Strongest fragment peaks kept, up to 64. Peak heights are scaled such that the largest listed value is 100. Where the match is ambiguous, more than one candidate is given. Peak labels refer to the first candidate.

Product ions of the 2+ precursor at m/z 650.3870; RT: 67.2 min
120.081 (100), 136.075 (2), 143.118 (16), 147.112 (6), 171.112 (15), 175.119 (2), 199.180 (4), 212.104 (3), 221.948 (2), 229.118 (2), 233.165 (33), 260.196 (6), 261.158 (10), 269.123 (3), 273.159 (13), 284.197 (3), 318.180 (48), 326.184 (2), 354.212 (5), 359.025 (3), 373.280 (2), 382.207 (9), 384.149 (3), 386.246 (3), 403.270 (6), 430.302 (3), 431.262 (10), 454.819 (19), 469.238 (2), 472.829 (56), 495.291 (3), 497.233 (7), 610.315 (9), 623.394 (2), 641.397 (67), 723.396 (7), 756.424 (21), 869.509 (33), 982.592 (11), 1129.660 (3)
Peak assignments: 120.081 [immonium F] | 143.118 [a2] | 147.112 [y1] | 171.112 [b2] | 212.104 [internal PN] | 229.118 [internal ID] | 233.165 [internal LF-CO] | 260.196 [y2] | 261.158 [internal LF] | 269.123 [internal PNG] | 284.197 [internal GII] | 318.180 [b3] | 373.280 [y3] | 382.207 [internal PNGI] | 384.149 [internal DPNG] | 403.270 [a4] | 430.302 [y4] | 431.262 [b4] | 495.291 [internal PNGII] | 641.397 [y6] | 756.424 [b7] | 869.509 [y8] | 982.592 [y9] | 1129.660 [y10]
Top hit: GLFIIDPNGIIK, probability 99%
Calculated mass: 1298.7598 Da
Error: -0.3 ppm

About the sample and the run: The material is from Xenopus laevis. The study asks which phosphatase dephosphorylates Arpp19 at serine 109 to release Xenopus oocytes from prophase arrest in response to progesterone, and identifies PP2A-B55δ. Proteomic analysis by LC-MS/MS was used in support of this work. The peptides come from proteins digested with trypsin. MS/MS acquired on Q Exactive Plus.